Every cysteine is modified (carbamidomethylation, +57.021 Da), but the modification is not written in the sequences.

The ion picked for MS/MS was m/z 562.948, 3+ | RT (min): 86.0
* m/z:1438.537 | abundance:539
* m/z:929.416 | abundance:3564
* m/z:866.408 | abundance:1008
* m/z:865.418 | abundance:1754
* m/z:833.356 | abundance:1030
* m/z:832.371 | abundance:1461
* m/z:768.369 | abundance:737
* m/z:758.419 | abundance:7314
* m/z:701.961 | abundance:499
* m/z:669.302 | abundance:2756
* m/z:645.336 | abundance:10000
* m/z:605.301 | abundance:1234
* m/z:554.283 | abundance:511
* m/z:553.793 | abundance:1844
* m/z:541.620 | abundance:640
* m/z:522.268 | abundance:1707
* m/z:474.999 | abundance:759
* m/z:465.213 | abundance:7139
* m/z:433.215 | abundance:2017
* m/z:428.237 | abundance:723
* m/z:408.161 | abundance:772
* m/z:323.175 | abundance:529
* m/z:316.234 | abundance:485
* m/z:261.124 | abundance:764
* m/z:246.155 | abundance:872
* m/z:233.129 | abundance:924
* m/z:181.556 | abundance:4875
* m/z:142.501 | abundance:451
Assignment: RPLYDIPYM[Oxidation]FEAR
Match probability: 99%
PTMs: oxidation on M9
Chemical formula: C78H115N19O21S
Calculated mass: 1685.8236 Da
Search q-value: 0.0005
Protein: Staphylococcal nuclease domain-containing protein 1 (Snd1, Q78PY7)
Measured neutral mass: 1685.822 Da
Specificity: one end was not made by the enzyme
Stretches of unproven order: R1-D5, F10-E11, A12-R13
Interpreted peaks:
233.13	internal PY-28
246.16	y2
261.12	internal PY
323.18	b5^2
408.16	internal PYM[Oxidation]
428.24	b7^2
433.22	y7-64^2
465.21	y7^2
522.27	y4
605.30	y5-64
645.34	b5
669.30	y5
758.42	b6
768.37	y6-64
832.37	y6
865.42	y7-64
929.42	y7

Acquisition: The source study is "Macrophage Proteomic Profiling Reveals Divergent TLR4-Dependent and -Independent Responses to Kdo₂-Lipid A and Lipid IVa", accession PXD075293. Sample species: Mus musculus. Sample details: strain: immortalized bone-marrow-derived macrophages (iBMDM); material: cells; genotype: AOAH knockout; treatment: Pam3CSK4 priming then transfected Kdo2-lipid A (double stimulation); time: 6 h priming then 24 h transfection. The protease used was trypsin. Acquired on LTQ Orbitrap Elite with HCD.